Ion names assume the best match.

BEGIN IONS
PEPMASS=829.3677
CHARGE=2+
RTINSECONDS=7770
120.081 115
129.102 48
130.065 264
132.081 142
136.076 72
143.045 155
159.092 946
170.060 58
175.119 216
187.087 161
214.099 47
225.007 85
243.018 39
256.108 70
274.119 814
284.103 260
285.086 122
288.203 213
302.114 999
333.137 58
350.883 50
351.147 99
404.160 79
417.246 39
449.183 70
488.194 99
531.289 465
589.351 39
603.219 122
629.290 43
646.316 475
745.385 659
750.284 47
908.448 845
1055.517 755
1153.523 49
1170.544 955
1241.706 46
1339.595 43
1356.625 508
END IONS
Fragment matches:
- 175.119: y1 +R
- 288.203: y2 +I
- 417.246: y3 +E
- 531.289: y4 +N
- 646.316: y5 +D
- 745.385: y6 +V
- 908.448: y7 +Y
- 1055.517: y8 +F
- 1170.544: y9 +D
- 1356.625: y10 +W
- 302.114: b2 +DW
- 488.194: b3 +W
- 603.219: b4 +D
- 750.284: b5 +F
- 629.290: y5-NH3
- 1153.523: y9-NH3
- 1339.595: y10-NH3
- 284.103: b2-H2O
- 274.119: a2
- 449.183: int. WDF
- 120.081: imm. F
- 136.076: imm. Y
- 159.092: imm. W
Rank 1: DWWDFYVDNEIR
Posterior probability: 99%
Modified residues: none
Share of listed intensity explained: 85%
Bonds covered: 10 of 11
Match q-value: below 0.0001
Observed mass: 1656.721 Da
Residues the ladder does not order: D1-W2

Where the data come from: Proteolysis: trypsin. The peptides were measured on Q Exactive.